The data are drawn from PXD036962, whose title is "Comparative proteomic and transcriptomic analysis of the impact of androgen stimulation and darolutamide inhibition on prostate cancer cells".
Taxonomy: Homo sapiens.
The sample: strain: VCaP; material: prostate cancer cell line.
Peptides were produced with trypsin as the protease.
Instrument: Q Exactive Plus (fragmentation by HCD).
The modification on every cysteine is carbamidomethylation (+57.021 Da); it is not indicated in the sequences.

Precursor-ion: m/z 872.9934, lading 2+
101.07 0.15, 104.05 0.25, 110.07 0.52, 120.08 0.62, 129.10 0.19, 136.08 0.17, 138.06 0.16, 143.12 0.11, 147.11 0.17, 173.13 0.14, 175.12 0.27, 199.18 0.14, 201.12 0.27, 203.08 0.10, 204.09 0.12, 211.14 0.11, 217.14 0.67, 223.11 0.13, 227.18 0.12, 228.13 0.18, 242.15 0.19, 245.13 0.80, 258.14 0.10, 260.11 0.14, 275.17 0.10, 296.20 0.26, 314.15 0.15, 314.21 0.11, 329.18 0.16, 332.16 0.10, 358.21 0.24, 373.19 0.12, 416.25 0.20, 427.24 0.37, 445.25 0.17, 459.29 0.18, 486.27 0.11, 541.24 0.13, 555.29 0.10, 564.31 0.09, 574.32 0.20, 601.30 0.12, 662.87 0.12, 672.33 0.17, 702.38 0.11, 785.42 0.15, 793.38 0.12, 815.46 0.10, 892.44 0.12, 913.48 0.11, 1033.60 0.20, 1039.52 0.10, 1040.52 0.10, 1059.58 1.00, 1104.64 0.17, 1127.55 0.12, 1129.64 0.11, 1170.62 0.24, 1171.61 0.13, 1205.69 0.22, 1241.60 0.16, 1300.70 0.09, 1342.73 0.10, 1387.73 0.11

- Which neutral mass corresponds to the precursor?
  By the relation M = (m/z − 1.00728) × 2, M is 1743.972 Da.

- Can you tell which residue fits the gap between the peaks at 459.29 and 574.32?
  Spacing 115.03 -> aspartate (D), residue mass 115.03.

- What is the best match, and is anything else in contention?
  MLLSLQPFLQDAIQK
ID confidence: fairly high

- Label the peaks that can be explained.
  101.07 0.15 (immonium Q), 104.05 0.25 (immonium M), 110.07 0.52 (n/a), 120.08 0.62 (immonium F), 129.10 0.19 (y1-H2O), 136.08 0.17 (n/a), 138.06 0.16 (n/a), 143.12 0.11 (n/a), 147.11 0.17 (y1), 173.13 0.14 (int(LS-CO)), 175.12 0.27 (n/a), 199.18 0.14 (int(LL-CO)), 201.12 0.27 (int(LS)), 203.08 0.10 (n/a), 204.09 0.12 (n/a), 211.14 0.11 (n/a), 217.14 0.67 (a2), 223.11 0.13 (n/a), 227.18 0.12 (int(LL)), 228.13 0.18 (n/a), 242.15 0.19 (int(LQ)), 245.13 0.80 (b2), 258.14 0.10 (y2-NH3), 260.11 0.14 (n/a), 275.17 0.10 (y2), 296.20 0.26 (int(LLS-H2O)), 314.15 0.15 (n/a), 314.21 0.11 (int(LLS)), 329.18 0.16 (int(SLQ)), 332.16 0.10 (n/a), 358.21 0.24 (b3), 373.19 0.12 (n/a), 416.25 0.20 (n/a), 427.24 0.37 (b4-H2O), 445.25 0.17 (b4), 459.29 0.18 (y4), 486.27 0.11 (int(LQPF)), 541.24 0.13 (n/a), 555.29 0.10 (n/a), 564.31 0.09 (n/a), 574.32 0.20 (y5), 601.30 0.12 (int(PFLQD)), 662.87 0.12 (n/a), 672.33 0.17 (int(PFLQDA)), 702.38 0.11 (y6), 785.42 0.15 (n/a), 793.38 0.12 (n/a), 815.46 0.10 (y7), 892.44 0.12 (n/a), 913.48 0.11 (b8-NH3), 1033.60 0.20 (n/a), 1039.52 0.10 (n/a), 1040.52 0.10 (n/a), 1059.58 1.00 (y9), 1104.64 0.17 (n/a), 1127.55 0.12 (n/a), 1129.64 0.11 (n/a), 1170.62 0.24 (y10-NH3), 1171.61 0.13 (n/a), 1205.69 0.22 (n/a), 1241.60 0.16 (n/a), 1300.70 0.09 (n/a), 1342.73 0.10 (n/a), 1387.73 0.11 (n/a)

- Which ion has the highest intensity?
  m/z 1059.58 is assigned as y9, that is, the last 9 residues (PFLQDAIQK), charge 1+.

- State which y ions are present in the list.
  y1, y2, y4, y5, y6, y7 and y9.

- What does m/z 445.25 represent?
  Peak at m/z 445.25, assigned b4: the first 4 residues (MLLS), charge 1+.